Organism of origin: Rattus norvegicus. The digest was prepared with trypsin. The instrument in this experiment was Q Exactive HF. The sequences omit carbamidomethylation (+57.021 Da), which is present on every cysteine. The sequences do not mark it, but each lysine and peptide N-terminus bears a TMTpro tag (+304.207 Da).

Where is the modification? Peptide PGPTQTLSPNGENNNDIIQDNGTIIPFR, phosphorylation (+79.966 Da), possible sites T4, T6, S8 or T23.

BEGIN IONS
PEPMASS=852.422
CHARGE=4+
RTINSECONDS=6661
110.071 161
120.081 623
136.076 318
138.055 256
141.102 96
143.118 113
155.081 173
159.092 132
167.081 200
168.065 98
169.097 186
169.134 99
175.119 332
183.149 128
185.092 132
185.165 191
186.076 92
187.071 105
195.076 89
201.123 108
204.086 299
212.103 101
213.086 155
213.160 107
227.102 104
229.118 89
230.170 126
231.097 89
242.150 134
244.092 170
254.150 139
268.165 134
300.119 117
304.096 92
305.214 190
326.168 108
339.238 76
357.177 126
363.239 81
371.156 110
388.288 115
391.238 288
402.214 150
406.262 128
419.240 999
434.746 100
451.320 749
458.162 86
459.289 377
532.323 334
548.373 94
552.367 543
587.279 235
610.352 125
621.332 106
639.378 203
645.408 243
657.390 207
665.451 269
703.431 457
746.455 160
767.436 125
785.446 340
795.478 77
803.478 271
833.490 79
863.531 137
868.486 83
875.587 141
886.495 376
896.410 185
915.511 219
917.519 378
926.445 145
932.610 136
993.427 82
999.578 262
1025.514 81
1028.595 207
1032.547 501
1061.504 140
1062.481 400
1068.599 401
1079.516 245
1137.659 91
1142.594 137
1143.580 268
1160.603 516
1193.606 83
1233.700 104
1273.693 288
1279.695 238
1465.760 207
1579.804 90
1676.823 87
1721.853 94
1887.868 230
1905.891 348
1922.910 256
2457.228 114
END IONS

The modification sits at S8, so the peptide is PGPTQTLS[+79.9663]PNGENNNDIIQDNGTIIPFR. The signal assigned to b6 at 886.495 and b7 at 999.578 is compatible with S8 and not with T6. When tested against b5 at 785.446, b6 at 886.495 and b7 at 999.578, the placement at S8 holds and the placement at T4 does not. Putting the modification on S8 matches y8 at 917.519, y9 at 1032.547 and y10 at 1160.603; putting it on T23 does not.

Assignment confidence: 0.99
Peak identities:
imm(F)	120.081
internal GP	155.081
y1	175.119
internal GE	187.071
internal DI-CO	201.123
internal PN	212.103
internal DI	229.118
internal IQ	242.150
internal EN	244.092
tag ion	305.214
internal IQD	357.177
y3-NH3	402.214
y3	419.240
internal NNND	458.162
b2	459.289
y4	532.323
b4-H2O	639.378
y5	645.408
b4	657.390
y6	746.455
b5-H2O	767.436
b5	785.446
y7	803.478
b6-H2O	868.486
b6	886.495
y8	917.519
b7	999.578
y9	1032.547
b8-H3PO4	1068.599
y10-H2O	1142.594
y10-NH3	1143.580
y10	1160.603
y11	1273.693
b10-H3PO4	1279.695
b12-H3PO4	1465.760
b13-H3PO4	1579.804
b15-H2O	1887.868
b16-H3PO4	1922.910